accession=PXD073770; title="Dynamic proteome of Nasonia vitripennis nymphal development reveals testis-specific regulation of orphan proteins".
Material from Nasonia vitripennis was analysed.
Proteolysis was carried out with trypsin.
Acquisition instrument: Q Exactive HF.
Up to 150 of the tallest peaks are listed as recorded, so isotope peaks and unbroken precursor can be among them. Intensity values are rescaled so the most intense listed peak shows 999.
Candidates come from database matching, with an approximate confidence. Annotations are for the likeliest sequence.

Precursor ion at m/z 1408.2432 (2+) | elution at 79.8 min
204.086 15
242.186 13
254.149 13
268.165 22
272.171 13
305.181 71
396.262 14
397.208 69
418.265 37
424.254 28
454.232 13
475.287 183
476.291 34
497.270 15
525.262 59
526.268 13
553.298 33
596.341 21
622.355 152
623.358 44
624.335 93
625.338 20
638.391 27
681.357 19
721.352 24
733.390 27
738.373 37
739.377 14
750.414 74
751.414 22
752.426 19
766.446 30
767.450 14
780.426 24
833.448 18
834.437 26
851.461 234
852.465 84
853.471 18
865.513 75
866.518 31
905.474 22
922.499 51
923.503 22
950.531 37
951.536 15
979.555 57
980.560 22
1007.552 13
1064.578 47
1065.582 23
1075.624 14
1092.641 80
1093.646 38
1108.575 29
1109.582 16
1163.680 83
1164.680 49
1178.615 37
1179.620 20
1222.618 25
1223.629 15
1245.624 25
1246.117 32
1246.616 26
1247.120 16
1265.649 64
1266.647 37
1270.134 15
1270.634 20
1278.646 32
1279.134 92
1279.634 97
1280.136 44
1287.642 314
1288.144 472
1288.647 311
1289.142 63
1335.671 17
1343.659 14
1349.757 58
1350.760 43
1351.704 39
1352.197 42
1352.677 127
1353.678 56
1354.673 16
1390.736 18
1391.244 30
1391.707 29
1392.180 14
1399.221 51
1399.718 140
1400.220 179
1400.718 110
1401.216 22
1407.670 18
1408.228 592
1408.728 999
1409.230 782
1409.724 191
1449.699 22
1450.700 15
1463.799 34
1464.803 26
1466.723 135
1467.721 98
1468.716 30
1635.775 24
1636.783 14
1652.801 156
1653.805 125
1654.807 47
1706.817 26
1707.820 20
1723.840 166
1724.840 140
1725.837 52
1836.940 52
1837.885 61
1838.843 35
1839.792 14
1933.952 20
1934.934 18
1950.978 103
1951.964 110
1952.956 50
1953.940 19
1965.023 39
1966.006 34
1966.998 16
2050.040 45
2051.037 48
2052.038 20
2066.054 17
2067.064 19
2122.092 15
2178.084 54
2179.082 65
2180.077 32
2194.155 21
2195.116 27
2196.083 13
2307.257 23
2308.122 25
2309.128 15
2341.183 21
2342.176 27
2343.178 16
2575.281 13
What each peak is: 305.181: y3, 418.265: y4, 475.287: y5, 622.355: y6, 750.414: y7, 851.461: y8, 950.531: y9, 1064.578: y10, 1178.615: y11, 1265.649: y12, 1352.677: y13, 1466.723: y14, 1652.801: y15, 1723.840: y16, 1950.978: y18, 2050.040: y19, 2178.084: y21, 1287.642: y25^2+, 1351.704: y26^2+, 242.186: b2, 396.262: b4, 638.391: b6, 766.446: b8, 865.513: b9, 979.555: b10, 1092.641: b11, 1163.680: b12, 1349.757: b13, 1463.799: b14, 1965.023: b19, 2066.054: b20, 2341.183: b22, 733.390: y7-17, 833.448: y8-18, 834.437: y8-17, 1449.699: y14-17, 1635.775: y15-17, 1706.817: y16-17, 1933.952: y18-17, 1278.646: y25-18^2+, 1279.134: y25-17^2+, 1075.624: b11-17, 1399.221: precursor-18^2+, 1399.718: precursor-17^2+, 268.165: int PGL, 397.208: int PGLE, 454.232: int PGLEG, 525.262: int PGLEGA, 476.291: y5 13C, 526.268: int PGLEGA 13C, 623.358: y6 13C, 751.414: y7 13C, 767.450: b8 13C, 852.465: y8 13C, 853.471: y8 13C2, 866.518: b9 13C, 951.536: y9 13C, 980.560: b10 13C, 1065.582: y10 13C, 1093.646: b11 13C, 1164.680: b12 13C, 1179.620: y11 13C, 1266.647: y12 13C, 1279.634: y25-17^2+ 13C, 1280.136: y25-17^2+ 13C2, 1288.144: y25^2+ 13C, 1288.647: y25^2+ 13C2, 1289.142: y25^2+ 13C3, 1350.760: b13 13C, 1352.197: y26^2+ 13C, 1353.678: y13 13C, 1354.673: y13 13C2, 1400.220: precursor-17^2+ 13C, 1400.718: precursor-17^2+ 13C2, 1401.216: precursor-17^2+ 13C3, 1450.700: y14-17 13C, 1464.803: b14 13C, 1467.721: y14 13C, 1468.716: y14 13C2, 1636.783: y15-17 13C, 1653.805: y15 13C, 1654.807: y15 13C2, 1707.820: y16-17 13C, 1724.840: y16 13C, 1725.837: y16 13C2, 2051.037: y19 13C, 2052.038: y19 13C2, 2067.064: b20 13C, 2179.082: y21 13C, 2180.077: y21 13C2, 2342.176: b22 13C, 2343.178: b22 13C2
Candidate: IKPGLEGAVNLAWNSSNNVTQFGLGTK (almost certain)
Modifications: none
Molecular formula: C125H199N35O39
Mass error: +1.9 ppm
Bonds covered: 21 of 26
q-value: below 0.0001
Protein: Voltage-dependent anion-selective channel protein 3 (100120516, A0A7M7GKF6)
Organism: Nasonia vitripennis
Observed mass: 2814.472 Da